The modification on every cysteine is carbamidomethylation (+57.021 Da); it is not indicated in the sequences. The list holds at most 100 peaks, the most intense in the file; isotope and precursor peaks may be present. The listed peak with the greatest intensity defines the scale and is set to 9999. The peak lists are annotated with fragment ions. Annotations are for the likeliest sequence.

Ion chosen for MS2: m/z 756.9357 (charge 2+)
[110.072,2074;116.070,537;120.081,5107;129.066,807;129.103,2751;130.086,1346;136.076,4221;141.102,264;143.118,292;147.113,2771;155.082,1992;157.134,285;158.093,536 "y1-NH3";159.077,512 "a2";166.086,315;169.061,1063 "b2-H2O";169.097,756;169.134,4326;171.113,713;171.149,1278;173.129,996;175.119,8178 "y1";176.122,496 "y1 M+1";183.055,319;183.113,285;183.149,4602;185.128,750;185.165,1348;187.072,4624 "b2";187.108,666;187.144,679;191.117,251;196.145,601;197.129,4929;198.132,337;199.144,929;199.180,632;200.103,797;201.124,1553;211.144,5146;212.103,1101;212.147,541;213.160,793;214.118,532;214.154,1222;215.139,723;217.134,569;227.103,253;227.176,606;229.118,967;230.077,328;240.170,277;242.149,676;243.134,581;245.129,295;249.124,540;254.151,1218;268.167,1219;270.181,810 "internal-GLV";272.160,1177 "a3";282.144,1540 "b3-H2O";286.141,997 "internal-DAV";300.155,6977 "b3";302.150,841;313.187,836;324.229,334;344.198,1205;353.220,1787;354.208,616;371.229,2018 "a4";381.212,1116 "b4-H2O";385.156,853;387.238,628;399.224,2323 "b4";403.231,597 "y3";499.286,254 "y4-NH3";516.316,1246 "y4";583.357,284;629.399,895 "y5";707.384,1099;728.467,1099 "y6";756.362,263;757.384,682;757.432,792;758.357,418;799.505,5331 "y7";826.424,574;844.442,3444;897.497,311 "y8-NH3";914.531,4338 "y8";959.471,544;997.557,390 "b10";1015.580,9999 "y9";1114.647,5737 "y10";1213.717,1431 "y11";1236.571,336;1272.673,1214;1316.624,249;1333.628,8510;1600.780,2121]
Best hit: EGLVVTDAVIILDR (confidence 99%)
Elemental formula: C67H117N17O22 | Theoretical neutral mass: 1511.8559 Da | Bond coverage: 11 of 13 | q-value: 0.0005 | Neutral mass: 1511.857 Da

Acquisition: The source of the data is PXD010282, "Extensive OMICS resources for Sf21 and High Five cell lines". Organisms in this study: Spodoptera frugiperda and Trichoplusia ni. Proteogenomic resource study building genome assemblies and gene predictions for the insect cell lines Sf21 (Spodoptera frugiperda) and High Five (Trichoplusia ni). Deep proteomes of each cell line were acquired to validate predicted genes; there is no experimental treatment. Recorded for this sample: strain: Sf21; material: cells; extract: tryptic peptides, high pH reversed-phase prefractionated; method: MaxQuant Andromeda peak list, HCD FTMS. Proteolytic enzyme: trypsin. Peaks come from MaxQuant's processed lists, in which most multiply charged fragments are given as 1+.